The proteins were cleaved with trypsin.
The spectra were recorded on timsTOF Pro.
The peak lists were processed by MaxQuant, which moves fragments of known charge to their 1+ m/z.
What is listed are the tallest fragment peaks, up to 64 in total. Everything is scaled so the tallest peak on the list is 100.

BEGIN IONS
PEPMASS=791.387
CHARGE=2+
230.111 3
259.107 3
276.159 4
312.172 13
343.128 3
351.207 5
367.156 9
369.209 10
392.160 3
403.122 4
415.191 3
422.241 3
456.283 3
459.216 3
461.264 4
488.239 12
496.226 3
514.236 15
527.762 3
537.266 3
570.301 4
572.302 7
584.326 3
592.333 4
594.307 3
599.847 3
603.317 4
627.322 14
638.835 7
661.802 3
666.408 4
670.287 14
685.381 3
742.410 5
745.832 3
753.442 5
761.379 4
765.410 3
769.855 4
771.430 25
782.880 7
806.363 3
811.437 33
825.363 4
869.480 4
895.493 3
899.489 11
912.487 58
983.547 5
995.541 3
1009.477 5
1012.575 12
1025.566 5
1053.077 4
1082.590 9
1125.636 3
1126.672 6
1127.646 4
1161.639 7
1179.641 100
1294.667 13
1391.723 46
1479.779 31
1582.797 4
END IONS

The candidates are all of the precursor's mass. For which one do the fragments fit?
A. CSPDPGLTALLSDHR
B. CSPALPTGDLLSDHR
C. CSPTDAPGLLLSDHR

A: CSPDPGLTALLSDHR. b and y ion matches: 12 for A, 5 for B and 5 for C.

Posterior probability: 0.99
Assigned peaks:
312.172  y2
367.156  int. PDPG
369.209  int. PGLT
403.122  b4
496.226  y4-18
514.236  y4
627.322  y5
638.835  y12-18^2+
670.287  b7
782.880  precursor-17^2+
811.437  y7
912.487  y8
1025.566  y9
1082.590  y10
1161.639  y11-18
1179.641  y11
1294.667  y12
1391.723  y13